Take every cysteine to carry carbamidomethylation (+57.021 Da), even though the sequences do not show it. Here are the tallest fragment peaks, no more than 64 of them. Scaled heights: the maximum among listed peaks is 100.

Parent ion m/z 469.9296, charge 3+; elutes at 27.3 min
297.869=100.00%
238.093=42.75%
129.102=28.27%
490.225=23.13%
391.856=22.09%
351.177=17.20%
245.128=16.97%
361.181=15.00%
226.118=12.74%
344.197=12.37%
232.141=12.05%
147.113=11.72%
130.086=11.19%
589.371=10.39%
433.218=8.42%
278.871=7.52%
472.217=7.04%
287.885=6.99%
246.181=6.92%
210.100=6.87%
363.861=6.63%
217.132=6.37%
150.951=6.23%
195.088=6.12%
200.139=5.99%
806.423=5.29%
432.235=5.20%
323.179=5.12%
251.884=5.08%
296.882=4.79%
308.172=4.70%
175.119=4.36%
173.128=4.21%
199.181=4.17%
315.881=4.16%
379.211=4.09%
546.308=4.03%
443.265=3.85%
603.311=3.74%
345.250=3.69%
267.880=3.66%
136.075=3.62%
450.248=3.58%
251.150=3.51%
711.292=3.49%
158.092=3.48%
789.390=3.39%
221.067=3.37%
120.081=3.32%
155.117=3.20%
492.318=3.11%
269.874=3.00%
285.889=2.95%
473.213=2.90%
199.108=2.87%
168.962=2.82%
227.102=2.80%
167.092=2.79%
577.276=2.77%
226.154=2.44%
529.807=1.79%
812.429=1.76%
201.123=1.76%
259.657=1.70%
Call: (+43.01)-GHLPENKPFVVK (85%)
Precursor error: -0.0 ppm
Intensity explained: 32%
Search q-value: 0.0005
Observed mass: 1406.767 Da
Order not fixed by the main ion series: G1-H2, P4-E5, N6-K7
Assignments: 238.09 (b2) | 129.10 (y1-H2O) | 351.18 (b3) | 344.20 (internal PFV) | 147.11 (y1) | 130.09 (y1-NH3) | 589.37 (y5) | 246.18 (y2) | 210.10 (a2) | 323.18 (a3) | 173.13 (y3++) | 443.27 (internal PFVV) | 345.25 (y3) | 120.08 (imm(F)) | 492.32 (y4) | 577.28 (b5)

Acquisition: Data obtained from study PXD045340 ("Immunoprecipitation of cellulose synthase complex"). Sample: Arabidopsis thaliana. Experimental condition: material: seedlings; genotype: expressing LTi6b-GFP; treatment: control bait LTi6b-GFP; time: 10 days old; extract: GFP-Trap immunoprecipitation, on-bead trypsin digest. Protease used: trypsin. The instrument was Q Exactive, and the fragmentation method was HCD.